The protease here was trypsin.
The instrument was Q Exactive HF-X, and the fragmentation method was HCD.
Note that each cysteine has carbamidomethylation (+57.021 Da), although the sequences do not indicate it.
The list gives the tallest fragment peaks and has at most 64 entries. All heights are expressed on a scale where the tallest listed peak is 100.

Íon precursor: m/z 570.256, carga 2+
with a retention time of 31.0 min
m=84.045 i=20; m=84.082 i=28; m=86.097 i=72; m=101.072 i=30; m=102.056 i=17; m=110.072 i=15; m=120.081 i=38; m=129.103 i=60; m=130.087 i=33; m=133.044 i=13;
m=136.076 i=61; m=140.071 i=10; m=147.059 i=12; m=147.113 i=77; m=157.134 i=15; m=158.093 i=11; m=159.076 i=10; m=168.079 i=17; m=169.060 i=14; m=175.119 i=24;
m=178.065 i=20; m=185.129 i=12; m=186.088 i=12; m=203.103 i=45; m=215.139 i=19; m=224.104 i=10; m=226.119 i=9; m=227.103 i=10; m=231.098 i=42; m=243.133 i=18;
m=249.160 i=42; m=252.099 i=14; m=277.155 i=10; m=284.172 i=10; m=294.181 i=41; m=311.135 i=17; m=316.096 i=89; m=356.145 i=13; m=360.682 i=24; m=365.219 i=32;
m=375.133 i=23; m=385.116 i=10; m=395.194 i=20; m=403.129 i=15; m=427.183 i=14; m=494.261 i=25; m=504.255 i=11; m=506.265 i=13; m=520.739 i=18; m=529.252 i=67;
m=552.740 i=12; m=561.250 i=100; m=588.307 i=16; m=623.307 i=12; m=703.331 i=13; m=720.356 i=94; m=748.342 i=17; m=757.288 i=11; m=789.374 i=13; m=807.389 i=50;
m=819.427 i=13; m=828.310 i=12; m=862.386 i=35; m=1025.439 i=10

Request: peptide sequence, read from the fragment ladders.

The precursor is at m/z 570.256, its charge is 2+, and its neutral mass is 1138.497 Da.

From a start of water plus a proton (19.018), the y ions read from the C-terminal end:
y1 147.113: +128.095 = K
y2 294.181: +147.068 = F
y3 365.219: +71.038 = A
y4 494.261: +129.042 = E
y5 623.307: +129.046 = E
y6 720.356: +97.049 = P
y7 807.389: +87.033 = S
What remains between the final y ion and the whole peptide (MH+)? 332.12 = a gap that this step does not resolve

Reading, N- to C-terminus: [gap 332.12]SPEEAFK (unresolved stretches are given as masses).

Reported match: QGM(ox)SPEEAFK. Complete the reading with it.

Gap 332.12 -> QGM(ox) (332.115)
The peptide's calculated mass is 1138.496 Da.

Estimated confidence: 99%
Labelled peaks: 561.25: p-H2O(2+) | 720.36: y6 | 316.10: b3-NH3 | 147.11: y1 | 129.10: y1-H2O | 807.39: y7 | 294.18: y2 | 120.08: imm. F | 130.09: y1-NH3 | 365.22: y3 | 101.07: a1 | 84.08: imm. K-NH3 | 494.26: y4 | 360.68: y6(2+) | 84.05: imm. E-H2O | 395.19: y7-H2O(2+) | 168.08: b2-H2O | 102.06: imm. E | 403.13: b4-NH3 | 427.18: internal PEEA | 169.06: b2-NH3 | 703.33: y6-NH3 | 356.15: internal PEE | 789.37: y7-H2O | 623.31: y5 | 186.09: b2 | 757.29: b7-H2O | 158.09: a2 | 277.16: y2-NH3 | 227.10: internal PE